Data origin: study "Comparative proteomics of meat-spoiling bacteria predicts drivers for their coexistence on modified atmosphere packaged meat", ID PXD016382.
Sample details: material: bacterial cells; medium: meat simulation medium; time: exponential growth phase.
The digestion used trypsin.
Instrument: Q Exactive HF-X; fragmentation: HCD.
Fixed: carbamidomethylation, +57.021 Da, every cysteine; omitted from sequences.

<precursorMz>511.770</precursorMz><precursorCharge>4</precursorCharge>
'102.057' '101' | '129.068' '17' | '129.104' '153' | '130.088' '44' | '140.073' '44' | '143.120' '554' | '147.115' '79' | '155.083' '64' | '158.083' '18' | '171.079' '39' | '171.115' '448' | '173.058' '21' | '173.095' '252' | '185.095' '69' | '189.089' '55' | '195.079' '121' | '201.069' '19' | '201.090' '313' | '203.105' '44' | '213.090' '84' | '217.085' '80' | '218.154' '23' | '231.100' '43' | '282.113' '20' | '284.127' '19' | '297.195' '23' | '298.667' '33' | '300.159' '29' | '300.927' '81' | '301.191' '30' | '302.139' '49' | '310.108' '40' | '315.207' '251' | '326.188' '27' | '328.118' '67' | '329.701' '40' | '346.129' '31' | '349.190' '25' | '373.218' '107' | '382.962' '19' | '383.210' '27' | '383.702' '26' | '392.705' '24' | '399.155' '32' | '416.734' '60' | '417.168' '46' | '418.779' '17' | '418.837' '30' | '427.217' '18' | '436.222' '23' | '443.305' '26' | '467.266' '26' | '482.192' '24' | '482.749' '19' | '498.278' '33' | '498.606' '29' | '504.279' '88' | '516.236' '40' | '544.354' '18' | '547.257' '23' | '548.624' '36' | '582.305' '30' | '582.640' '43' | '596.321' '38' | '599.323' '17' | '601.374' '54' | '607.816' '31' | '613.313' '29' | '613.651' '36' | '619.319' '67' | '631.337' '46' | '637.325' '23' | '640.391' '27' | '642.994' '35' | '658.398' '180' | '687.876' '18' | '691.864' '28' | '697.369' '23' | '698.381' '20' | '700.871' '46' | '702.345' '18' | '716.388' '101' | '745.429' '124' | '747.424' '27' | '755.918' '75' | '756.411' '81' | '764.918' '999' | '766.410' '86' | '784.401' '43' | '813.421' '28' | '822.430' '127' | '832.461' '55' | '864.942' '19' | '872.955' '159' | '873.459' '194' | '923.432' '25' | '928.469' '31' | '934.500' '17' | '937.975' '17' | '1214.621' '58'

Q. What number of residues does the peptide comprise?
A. Number of residues: 21.

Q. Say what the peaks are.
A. {"immonium E": 102.057, "y1-H2O": 129.104, "y1-NH3": 130.088, "a2": 143.120, "y1": 147.115, "int. PG": 155.083, "int. TS-H2O": 171.079, "b2": 171.115, "int. GD": 173.058, "int. AE-CO": 173.095, "int. DP-CO": 185.095, "int. TS": 189.089, "int. AE": 201.090, "int. ET-CO": 203.105, "int. DP": 213.090, "int. TD": 217.085, "y2": 218.154, "int. ET": 231.100, "int. AET-H2O": 284.127, "y3-H2O": 297.195, "b3": 300.159, "y6++": 301.191, "int. AET": 302.139, "y3": 315.207, "int. ETD-H2O": 328.118, "y7++": 329.701, "int. ETD": 346.129, "y8++": 373.218, "y9++": 416.734, "int. AETD": 417.168, "y4": 443.305, "b5": 516.236, "y5": 544.354, "y17+++": 548.624, "y18+++": 582.305, "y18+++ isotope": 582.640, "int. PGIRGD": 596.321, "y6": 601.374, "y13++": 631.337, "y7-H2O": 640.391, "y7": 658.398, "y14++": 687.876, "y15++": 716.388, "y8": 745.429, "y16-H2O++": 755.918, "y16-NH3++": 756.411, "y16++": 764.918, "y17-H2O++": 813.421, "y17++": 822.430, "y9": 832.461, "y18++": 872.955, "y18++ isotope": 873.459, "y19-H2O++": 928.469}

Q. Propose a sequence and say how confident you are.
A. VAETDPGIRGDTSSGGTKPAK [very strong]

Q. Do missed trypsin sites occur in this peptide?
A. n = 1; after R9.

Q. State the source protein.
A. Elongation factor P (efp, A0A2R8A278, Carnobacterium divergens), residues 133 to 153.

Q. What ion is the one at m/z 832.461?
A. What appears at m/z 832.461 is y9, namely the last 9 residues (SSGGTKPAK), charge 1+.